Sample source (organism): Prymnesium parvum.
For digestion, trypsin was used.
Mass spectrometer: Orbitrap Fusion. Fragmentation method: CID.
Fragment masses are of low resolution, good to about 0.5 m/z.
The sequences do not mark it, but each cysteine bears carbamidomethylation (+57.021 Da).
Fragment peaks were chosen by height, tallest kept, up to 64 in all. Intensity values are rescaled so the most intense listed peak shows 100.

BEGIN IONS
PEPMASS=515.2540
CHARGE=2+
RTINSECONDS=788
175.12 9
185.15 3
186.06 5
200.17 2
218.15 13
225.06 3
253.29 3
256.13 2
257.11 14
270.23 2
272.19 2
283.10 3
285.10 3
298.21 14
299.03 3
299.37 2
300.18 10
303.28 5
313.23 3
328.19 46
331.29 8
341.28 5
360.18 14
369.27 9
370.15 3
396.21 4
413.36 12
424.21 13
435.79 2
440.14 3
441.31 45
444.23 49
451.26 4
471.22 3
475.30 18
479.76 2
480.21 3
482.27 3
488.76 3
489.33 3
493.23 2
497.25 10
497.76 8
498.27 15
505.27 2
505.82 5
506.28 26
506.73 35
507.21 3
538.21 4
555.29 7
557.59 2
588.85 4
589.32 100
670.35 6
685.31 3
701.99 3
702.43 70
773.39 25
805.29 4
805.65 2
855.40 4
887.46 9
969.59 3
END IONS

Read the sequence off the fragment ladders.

The precursor sits at m/z 515.2540 with charge 2+, so the neutral mass is 1028.493 Da.

For the y series, read from the C-terminus and start from water plus a proton (19.018):
y1 175.12: +156.10 = R
y2 303.28: +128.16 = K/Q
y3 360.18: +56.90 = G
y4 475.30: +115.12 = D
y5 589.32: +114.02 = N
y6 702.43: +113.11 = L/I
y7 773.39: +70.96 = A
y8 887.46: +114.07 = N
Taking the last y ion from MH+ leaves 142.04 = a gap consistent with A + A

b fragments, read from the N-terminus, starting with one proton (1.007):
b 257.11: +256.10 = a gap consistent with K/Q + K/Q
b 328.19: +71.08 = A
b 441.31: +113.12 = L/I
b 555.29: +113.98 = N
b 670.35: +115.06 = D
b 855.40: +185.05 = a gap, perhaps A + N, or G + K/Q
How far from the last b ion to MH+ minus water? 156.09 = R

These steps get as far as [gap 142.04]NALNDG(K/Q)R, leaving the gaps open. I and L are not distinguished.

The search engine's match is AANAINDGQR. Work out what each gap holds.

142.04: AA, 142.074 by calculation
The peptide's calculated mass is 1028.500 Da.

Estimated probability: 0.99
Annotated peaks:
y1: 175.12
y2: 303.28
y3: 360.18
y4: 475.30
y5: 589.32
y6: 702.43
y7: 773.39
y8: 887.46
y8^2+: 444.23
y9^2+: 479.76
b3: 257.11
b4: 328.19
b5: 441.31
b6: 555.29
b7: 670.35
b9: 855.40
y2-18: 285.10
y6-17: 685.31
b5-17: 424.21
b6-17: 538.21
a4: 300.18
parent-18^2+: 506.73